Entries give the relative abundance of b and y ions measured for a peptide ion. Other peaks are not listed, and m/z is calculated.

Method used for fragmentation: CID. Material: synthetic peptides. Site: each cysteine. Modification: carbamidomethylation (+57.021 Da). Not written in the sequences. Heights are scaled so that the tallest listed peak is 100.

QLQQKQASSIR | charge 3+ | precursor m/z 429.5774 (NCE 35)
[462.267, 100] (y4)|[533.304, 70] (y5)|[395.233, 49] (y7++)|[413.233, 41] (b7++)|
[523.291, 40] (y9++)|[459.262, 32] (y8++)|[375.235, 25] (y3)|[313.685, 24] (b5++)|
[626.362, 20] (b5)|[331.185, 20] (y6++)|[377.714, 19] (b6++)|[661.363, 10] (y6)|
[579.833, 9] (y10++)|[288.203, 9] (y2)|[242.150, 8] (b2)|[370.208, 7] (b3)|
[267.156, 7] (y5++)|[231.637, 7] (y4++)|[498.267, 6] (b4)|[175.119, 5] (y1)|
[456.749, 3] (b8++)|[500.265, 3] (b9++)|[188.121, 1] (y3++)|[754.421, 1] (b6)|
[912.490, 1] (b8)|[789.458, 1] (y7)

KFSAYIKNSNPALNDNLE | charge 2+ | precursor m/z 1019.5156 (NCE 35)
[1153.600, 100] (b10)|[945.989, 99] (b17++)|[885.431, 94] (y8)|[832.426, 63] (b15++)|
[1434.774, 48] (b13)|[710.387, 48] (b6)|[1328.644, 36] (y12)|[889.447, 36] (b16++)|
[1321.690, 29] (b12)|[838.418, 27] (y15++)|[838.482, 27] (b7)|[774.912, 17] (b14++)|
[1441.728, 16] (y13)|[717.341, 14] (y6)|[597.303, 14] (b5)|[881.934, 14] (y16++)|
[955.468, 13] (y17++)|[1039.557, 12] (b9)|[721.368, 10] (y13++)|[604.257, 10] (y5)|
[1200.549, 10] (y11)|[999.474, 9] (y9)|[952.525, 7] (b8)|[1604.792, 7] (y14)|
[1250.653, 6] (b11)|[1663.844, 6] (b15)|[1548.817, 6] (b14)|[1762.861, 6] (y16)|
[788.378, 5] (y7)|[1086.506, 5] (y10)|[434.240, 4] (b4)|[1675.829, 3] (y15)|
[375.187, 2] (y3)|[363.203, 2] (b3)|[802.899, 2] (y14++)|[490.214, 1] (y4)|
[661.349, 1] (b12++)|[1909.929, 1] (y17)|[520.282, 1] (b9++)|[577.304, 1] (b10++)|
[1890.971, 1] (b17)

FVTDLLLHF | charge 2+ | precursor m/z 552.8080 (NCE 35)
[858.472, 100] (y7)|[470.269, 28] (b8++)|[247.144, 28] (b2)|[529.313, 18] (y4)|
[939.530, 17] (b8)|[416.229, 12] (y3)|[757.424, 11] (y6)|[303.145, 9] (y2)|
[689.387, 9] (b6)|[576.303, 7] (b5)|[802.471, 6] (b7)|[642.397, 6] (y5)|
[348.192, 5] (b3)|[463.219, 4] (b4)|[166.086, 3] (y1)|[429.740, 3] (y7++)|
[957.540, 2] (y8)|[479.274, 1] (y8++)

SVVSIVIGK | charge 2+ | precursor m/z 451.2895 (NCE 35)
[715.471, 100] (y7)|[187.108, 35] (b2)|[616.403, 28] (y6)|[286.176, 10] (b3)|
[358.239, 8] (y7++)|[416.287, 7] (y4)|[529.371, 5] (y5)|[317.218, 5] (y3)|
[204.134, 4] (y2)|[373.208, 3] (b4)|[698.445, 3] (b7)|[585.361, 3] (b6)|
[486.292, 2] (b5)|[407.773, 1] (y8++)|[755.466, 1] (b8)|[147.113, 1] (y1)|
[814.540, 1] (y8)|[265.189, 1] (y5++)

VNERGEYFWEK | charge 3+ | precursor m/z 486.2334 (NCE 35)
[679.312, 100] (y10++)|[622.291, 63] (y9++)|[685.326, 13] (b6)|[609.303, 10] (y4)|
[462.235, 9] (y3)|[772.366, 7] (y5)|[386.687, 6] (y5++)|[214.119, 4] (b2)|
[557.769, 4] (y8++)|[305.155, 4] (y4++)|[343.161, 3] (b3)|[343.167, 3] (b6++)|
[424.698, 2] (b7++)|[848.390, 2] (b7)|[655.794, 2] (b10++)|[591.272, 1] (b9++)|
[498.233, 1] (b8++)|[250.135, 1] (b4++)|[147.113, 1] (y1)|[499.262, 1] (b4)|
[958.430, 1] (y7)|[276.155, 1] (y2)|[231.621, 1] (y3++)|[451.208, 1] (y6++)|
[995.458, 1] (b8)|[278.646, 1] (b5++)|[901.409, 1] (y6)|[556.284, 1] (b5)|
[1181.537, 1] (b9)|[1114.532, 1] (y8)

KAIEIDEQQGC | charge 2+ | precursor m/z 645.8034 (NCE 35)
[555.350, 100] (b5)|[1055.537, 68] (b9)|[736.257, 67] (y6)|[927.478, 44] (b8)|
[1112.558, 39] (b10)|[978.383, 29] (y8)|[799.420, 28] (b7)|[556.783, 27] (b10++)|
[236.070, 23] (y2)|[849.341, 23] (y7)|[670.377, 22] (b6)|[364.129, 16] (y3)|
[442.266, 16] (b4)|[492.187, 14] (y4)|[313.223, 12] (b3)|[621.230, 10] (y5)|
[1091.467, 5] (y9)|[528.272, 3] (b9++)|[278.179, 1] (b5++)|[200.139, 1] (b2)|
[464.243, 1] (b8++)|[1162.505, 1] (y10)|[400.213, 1] (b7++)|[335.692, 1] (b6++)

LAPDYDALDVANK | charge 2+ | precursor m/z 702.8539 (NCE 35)
[610.793, 100] (y11++)|[1220.579, 5] (y11)|[845.436, 2] (y8)|[546.288, 2] (y5)|
[1008.500, 2] (y9)|[646.312, 1] (y12++)|[332.193, 1] (y3)|[859.420, 1] (b8)|
[1073.515, 1] (b10)|[431.261, 1] (y4)|[659.372, 1] (y6)|[730.409, 1] (y7)|
[675.298, 1] (b6)|[560.271, 1] (b5)|[1144.552, 1] (b11)|[746.336, 1] (b7)|
[974.447, 1] (b9)|[1123.527, 1] (y10)|[261.156, 1] (y2)|[1258.595, 1] (b12)|
[562.267, 1] (y10++)|[397.208, 1] (b4)|[1291.616, 1] (y12)|[282.181, 1] (b3)|
[504.753, 1] (y9++)

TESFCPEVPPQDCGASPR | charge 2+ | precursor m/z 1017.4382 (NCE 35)
[1084.484, 100] (y10)|[950.392, 31] (b8)|[1409.648, 13] (y13)|[785.343, 4] (y14++)|
[1183.552, 3] (y11)|[902.393, 3] (y16++)|[625.229, 2] (b5)|[647.293, 2] (y6)|
[987.431, 2] (y9)|[851.324, 1] (b7)|[1762.705, 1] (b16)|[762.320, 1] (y7)|
[1569.678, 1] (y14)|[1272.557, 1] (b11)|[1675.673, 1] (b15)|[705.328, 1] (y13++)|
[1387.583, 1] (b12)|[542.746, 1] (y10++)|[359.204, 1] (y3)|[487.262, 1] (y5)|
[1047.445, 1] (b9)|[1547.614, 1] (b13)|[858.877, 1] (y15++)|[1312.595, 1] (y12)|
[1604.636, 1] (b14)|[722.281, 1] (b6)|[656.801, 1] (y12++)|[890.378, 1] (y8)|
[465.198, 1] (b4)|[1859.757, 1] (b17)|[494.219, 1] (y9++)|[966.914, 1] (y17++)|
[1144.498, 1] (b10)|[430.241, 1] (y4)|[318.130, 1] (b3)|[592.280, 1] (y11++)|
[1803.779, 1] (y16)

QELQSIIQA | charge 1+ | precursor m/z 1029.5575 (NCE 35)
[812.451, 100] (b7)|[940.510, 96] (b8)|[699.367, 78] (b6)|[499.251, 22] (b4)|
[371.193, 21] (b3)|[772.456, 19] (y7)|[659.372, 14] (y6)|[586.283, 10] (b5)|
[531.314, 5] (y5)|[331.198, 2] (y3)|[901.499, 2] (y8)|[444.282, 1] (y4)

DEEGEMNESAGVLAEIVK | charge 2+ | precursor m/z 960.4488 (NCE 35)
[672.429, 100] (y6)|[986.588, 97] (y10)|[828.519, 85] (y8)|[1229.674, 74] (y12)|
[1360.714, 55] (y13)|[1248.469, 48] (b12)|[934.309, 47] (b8)|[899.556, 45] (y9)|
[1115.631, 41] (y11)|[838.414, 39] (y16++)|[559.345, 37] (y5)|[1361.553, 32] (b13)|
[1092.379, 27] (b10)|[1546.778, 22] (y15)|[488.308, 22] (y4)|[1773.785, 21] (b17)|
[1432.590, 20] (b14)|[1561.632, 19] (b15)|[773.893, 18] (y15++)|[691.224, 17] (b6)|
[1021.341, 17] (b9)|[771.497, 16] (y7)|[1674.716, 14] (b16)|[560.183, 14] (b5)|
[805.267, 14] (b7)|[902.935, 12] (y17++)|[615.340, 12] (y12++)|[359.265, 12] (y3)|
[1489.757, 9] (y14)|[1149.400, 8] (b11)|[1675.821, 7] (y16)|[374.119, 7] (b3)|
[450.282, 5] (y9++)|[745.382, 3] (y14++)|[431.141, 3] (b4)|[1804.863, 1] (y17)

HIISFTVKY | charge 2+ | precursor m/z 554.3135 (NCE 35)
[857.477, 100] (y7)|[798.451, 98] (b7)|[926.546, 52] (b8)|[463.777, 50] (b8++)|
[251.150, 49] (b2)|[182.081, 38] (y1)|[310.176, 37] (y2)|[699.382, 25] (b6)|
[970.561, 18] (y8)|[744.393, 16] (y6)|[510.292, 12] (y4)|[350.195, 11] (b6++)|
[364.234, 9] (b3)|[409.245, 9] (y3)|[657.361, 6] (y5)|[598.335, 6] (b5)|
[451.266, 6] (b4)|[329.184, 5] (y5++)|[429.242, 3] (y7++)|[485.784, 2] (y8++)|
[226.137, 2] (b4++)|[299.671, 1] (b5++)

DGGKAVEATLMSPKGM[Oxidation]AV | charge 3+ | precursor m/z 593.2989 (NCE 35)
[830.905, 100] (b17++)|[795.387, 53] (b16++)|[705.360, 23] (y7)|[831.931, 19] (y17++)|
[836.400, 16] (y8)|[471.748, 15] (b10++)|[618.328, 15] (y6)|[537.268, 12] (b11++)|
[942.489, 11] (b10)|[580.784, 11] (b12++)|[829.405, 9] (b9)|[525.770, 7] (y10++)|
[528.278, 6] (b6)|[418.704, 5] (y8++)|[415.206, 4] (b9++)|[475.246, 4] (y9++)|
[189.123, 3] (y2)|[561.288, 3] (y11++)|[215.108, 3] (b5++)|[1073.530, 2] (b11)|
[728.357, 2] (b8)|[521.275, 2] (y5)|[774.910, 2] (y15++)|[358.172, 1] (b4)|
[657.320, 1] (b7)|[353.184, 1] (y7++)|[329.164, 1] (b7++)|[675.344, 1] (y13++)|
[364.682, 1] (b8++)|[693.358, 1] (b14++)|[309.668, 1] (y6++)|[393.180, 1] (y4)|
[1160.562, 1] (b12)|[429.209, 1] (b5)|[261.141, 1] (y5++)|[629.311, 1] (b13++)|
[949.485, 1] (y9)|[803.421, 1] (y16++)|[230.077, 1] (b3)|[336.159, 1] (y3)|
[1050.532, 1] (y10)|[173.056, 1] (b2)

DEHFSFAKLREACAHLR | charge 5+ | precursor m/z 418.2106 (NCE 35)
[442.247, 100] (y11+++)|[496.299, 87] (y4)|[411.212, 79] (b10+++)|[491.270, 50] (y12+++)|
[520.281, 44] (y13+++)|[375.870, 20] (y9+++)|[569.303, 20] (y14+++)|[288.203, 18] (y2)|
[563.301, 17] (y9++)|[382.136, 12] (b3)|[382.156, 12] (b6++)|[359.178, 10] (b9+++)|
[245.077, 9] (b2)|[627.348, 8] (y10++)|[364.187, 8] (y6++)|[616.236, 7] (b5)|
[616.315, 7] (b10++)|[425.262, 7] (y3)|[506.759, 6] (y8++)|[662.867, 5] (y11++)|
[213.135, 4] (y3++)|[175.119, 4] (y1)|[529.204, 4] (b4)|[454.226, 2] (b11+++)|
[428.708, 2] (y7++)|[600.614, 2] (b15+++)|[286.141, 2] (y7+++)|[308.622, 2] (b5++)|
[763.305, 2] (b6)|[477.905, 2] (b12+++)|[554.928, 2] (b14+++)|[531.249, 2] (b13+++)|
[834.342, 1] (b7)|[219.448, 1] (y5+++)|[481.722, 1] (b8++)|[656.330, 1] (y5)|
[736.401, 1] (y12++)|[265.106, 1] (b4++)|[538.264, 1] (b9++)|[338.175, 1] (y8+++)|
[727.367, 1] (y6)|[779.917, 1] (y13++)|[856.409, 1] (y7)|[243.127, 1] (y6+++)|
[418.568, 1] (y10+++)|[658.004, 1] (y16+++)|[321.484, 1] (b8+++)|[166.105, 1] (y4+++)|
[900.418, 1] (b15++)|[796.370, 1] (b13++)|[962.437, 1] (b8)|[680.836, 1] (b11++)|
[142.425, 1] (y3+++)|[853.451, 1] (y14++)

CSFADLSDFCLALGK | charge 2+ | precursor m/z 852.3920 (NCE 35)
[1010.498, 100] (y9)|[1238.609, 50] (y11)|[923.466, 40] (y8)|[1123.582, 36] (y10)|
[1309.646, 29] (y12)|[1500.650, 28] (b13)|[808.439, 27] (y7)|[694.286, 23] (b6)|
[661.370, 21] (y6)|[1387.566, 18] (b12)|[395.138, 18] (b3)|[317.218, 16] (y3)|
[581.202, 15] (b5)|[781.319, 12] (b7)|[1456.714, 12] (y13)|[896.345, 11] (b8)|
[466.175, 11] (b4)|[1316.529, 11] (b11)|[388.255, 11] (y4)|[1043.414, 10] (b9)|
[728.861, 9] (y13++)|[501.340, 8] (y5)|[1557.671, 5] (b14)|[1203.445, 5] (b10)|
[619.808, 2] (y11++)|[562.294, 1] (y10++)|[655.326, 1] (y12++)|[248.070, 1] (b2)|
[772.377, 1] (y14++)|[505.752, 1] (y9++)|[1543.746, 1] (y14)